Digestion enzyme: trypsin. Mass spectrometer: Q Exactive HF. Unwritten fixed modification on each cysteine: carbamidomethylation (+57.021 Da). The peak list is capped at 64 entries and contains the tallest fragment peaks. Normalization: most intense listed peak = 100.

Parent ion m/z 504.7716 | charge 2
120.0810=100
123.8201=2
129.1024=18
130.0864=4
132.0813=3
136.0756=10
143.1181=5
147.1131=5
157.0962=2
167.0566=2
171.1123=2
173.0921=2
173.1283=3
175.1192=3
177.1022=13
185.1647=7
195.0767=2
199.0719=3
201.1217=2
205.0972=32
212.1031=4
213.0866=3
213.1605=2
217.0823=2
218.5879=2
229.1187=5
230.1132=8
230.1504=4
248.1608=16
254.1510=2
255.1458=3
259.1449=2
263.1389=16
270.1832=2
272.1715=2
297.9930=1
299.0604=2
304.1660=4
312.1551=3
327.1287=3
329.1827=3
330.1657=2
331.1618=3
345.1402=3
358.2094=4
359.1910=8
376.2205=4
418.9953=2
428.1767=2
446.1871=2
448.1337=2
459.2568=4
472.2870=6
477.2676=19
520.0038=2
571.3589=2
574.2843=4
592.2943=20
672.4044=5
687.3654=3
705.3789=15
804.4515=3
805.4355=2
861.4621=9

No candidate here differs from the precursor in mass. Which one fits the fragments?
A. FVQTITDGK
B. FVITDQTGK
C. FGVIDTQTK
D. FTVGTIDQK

Option C.

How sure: very high
Labelled peaks:
  147.11 y1
  248.16 y2
  376.22 y3
  477.27 y4
  592.29 y5
  705.38 y6
  804.45 y7
  861.46 y8
  205.10 b2
  304.17 b3
  129.10 y1-H2O
  130.09 y1-NH3
  230.15 y2-H2O
  358.21 y3-H2O
  359.19 y3-NH3
  459.26 y4-H2O
  574.28 y5-H2O
  687.37 y6-H2O
  177.10 a2
  157.10 int. GV
  185.16 int. VI-CO
  199.07 int. DT-H2O
  201.12 int. ID-CO
  212.10 int. TQ-H2O
  213.16 int. VI
  217.08 int. DT
  229.12 int. ID
  230.11 int. TQ
  270.18 int. GVI
  312.16 int. IDT-H2O
  327.13 int. DTQ-H2O
  330.17 int. IDT
  331.16 int. TQT
  345.14 int. DTQ
  446.19 int. DTQT
  120.08 immonium F